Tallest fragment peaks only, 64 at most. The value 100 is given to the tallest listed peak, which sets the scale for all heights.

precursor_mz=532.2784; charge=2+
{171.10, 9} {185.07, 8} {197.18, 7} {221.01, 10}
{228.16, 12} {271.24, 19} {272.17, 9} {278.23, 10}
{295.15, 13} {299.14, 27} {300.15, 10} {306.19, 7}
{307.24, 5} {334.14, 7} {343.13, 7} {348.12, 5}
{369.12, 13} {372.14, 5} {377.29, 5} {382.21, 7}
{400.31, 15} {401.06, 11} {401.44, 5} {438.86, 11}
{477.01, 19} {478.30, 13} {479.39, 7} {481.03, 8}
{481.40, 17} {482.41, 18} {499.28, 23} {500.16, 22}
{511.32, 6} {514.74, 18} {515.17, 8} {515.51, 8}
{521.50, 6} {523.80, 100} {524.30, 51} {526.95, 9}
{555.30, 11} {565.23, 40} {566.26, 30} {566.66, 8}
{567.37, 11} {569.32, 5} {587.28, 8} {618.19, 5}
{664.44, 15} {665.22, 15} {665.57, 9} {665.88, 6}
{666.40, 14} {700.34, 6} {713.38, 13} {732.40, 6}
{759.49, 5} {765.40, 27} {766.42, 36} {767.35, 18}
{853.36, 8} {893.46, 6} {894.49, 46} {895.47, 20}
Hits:
* GIGATVSTAMR [confident]
Mods: none; Monoisotopic mass: 1062.5492 Da; Share of listed intensity explained: 25%; Bond coverage: 8 of 10; Species: Prymnesium parvum; Order not shown by the fragments: G1-I2, M10-R11
Interpreted peaks: 306.19 [y2], 377.29 [y3], 478.30 [y4], 565.23 [y5], 664.44 [y6], 765.40 [y7], 893.46 [y9], 171.10 [b2], 228.16 [b3], 299.14 [b4], 400.31 [b5], 499.28 [b6], 382.21 [b5-H2O], 569.32 [b7-NH3], 271.24 [a4]

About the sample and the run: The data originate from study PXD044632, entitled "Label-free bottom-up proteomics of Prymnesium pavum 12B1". The analysed material came from Prymnesium parvum. The sample: strain: 12B1; material: lyophilized cell pellet; extract: tryptic peptides (urea/SDS lysate). Digested with trypsin. Acquisition details: instrument Orbitrap Fusion, fragmentation CID. Fragment tolerance: 0.5 m/z.